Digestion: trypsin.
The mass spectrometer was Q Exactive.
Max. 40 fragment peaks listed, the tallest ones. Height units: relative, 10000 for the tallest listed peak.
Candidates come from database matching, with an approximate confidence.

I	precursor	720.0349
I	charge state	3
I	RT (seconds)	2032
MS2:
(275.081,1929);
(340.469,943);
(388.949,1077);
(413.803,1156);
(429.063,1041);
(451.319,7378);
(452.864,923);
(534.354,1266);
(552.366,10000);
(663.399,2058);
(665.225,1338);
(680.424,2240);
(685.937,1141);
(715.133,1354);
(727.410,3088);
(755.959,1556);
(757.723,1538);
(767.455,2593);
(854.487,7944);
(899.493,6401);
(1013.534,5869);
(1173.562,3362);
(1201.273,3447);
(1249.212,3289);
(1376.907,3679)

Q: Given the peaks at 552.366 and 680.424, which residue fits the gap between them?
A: The difference is 128.058, which corresponds to glutamine (Q), residue mass 128.059.

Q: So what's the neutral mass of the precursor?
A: 2157.083 Da = 3 × (m/z − 1.00728).

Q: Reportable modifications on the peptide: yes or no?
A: Yes, specifically carbamidomethylation on C10 and a TMTpro tag on K16.

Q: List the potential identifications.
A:
  INRTLETANC[Carbamidomethyl]MSSQTK[TMTpro] [near certain, 99%]

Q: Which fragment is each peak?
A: 275.081 NC[Carbamidomethyl] internal | 451.319 y1 | 534.354 y2-H2O | 552.366 y2 | 663.399 y3-NH3 | 680.424 y3 | 727.410 b6 | 767.455 y4 | 854.487 y5 | 899.493 b8 | 1013.534 b9 | 1173.562 b10